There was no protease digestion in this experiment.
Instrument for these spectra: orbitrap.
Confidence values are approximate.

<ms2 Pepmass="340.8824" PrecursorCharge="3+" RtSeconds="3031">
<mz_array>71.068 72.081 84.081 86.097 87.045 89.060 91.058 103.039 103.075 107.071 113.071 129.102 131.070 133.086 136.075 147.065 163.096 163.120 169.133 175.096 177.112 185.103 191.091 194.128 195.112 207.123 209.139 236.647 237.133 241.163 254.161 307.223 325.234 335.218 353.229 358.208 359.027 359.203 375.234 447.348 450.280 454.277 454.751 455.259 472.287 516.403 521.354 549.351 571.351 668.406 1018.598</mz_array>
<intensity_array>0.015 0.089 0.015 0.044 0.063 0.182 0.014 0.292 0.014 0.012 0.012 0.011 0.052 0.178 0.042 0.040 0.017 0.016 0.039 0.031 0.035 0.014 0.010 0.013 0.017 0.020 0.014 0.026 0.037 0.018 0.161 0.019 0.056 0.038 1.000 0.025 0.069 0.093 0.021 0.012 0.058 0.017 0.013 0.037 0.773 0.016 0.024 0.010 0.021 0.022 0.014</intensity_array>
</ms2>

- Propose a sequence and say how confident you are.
  RPVPVPRSL (confident)

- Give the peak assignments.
  72.081: imm V
86.097: imm L/I
236.647: y4++
237.133: b2-NH3
254.161: b2
325.234: a3
335.218: b3-H2O
353.229: b3
358.208: y3-NH3
375.234: y3
450.280: b4
454.277: y4-H2O
455.259: y4-NH3
472.287: y4
521.354: a5
549.351: b5
571.351: y5
668.406: y6

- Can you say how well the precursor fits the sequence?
  Theoretical m/z = 340.8819, thus error = +1.3 ppm.

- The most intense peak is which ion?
  At m/z 353.229 the ion is b3, which denotes the first 3 residues (RPV), charge 1+.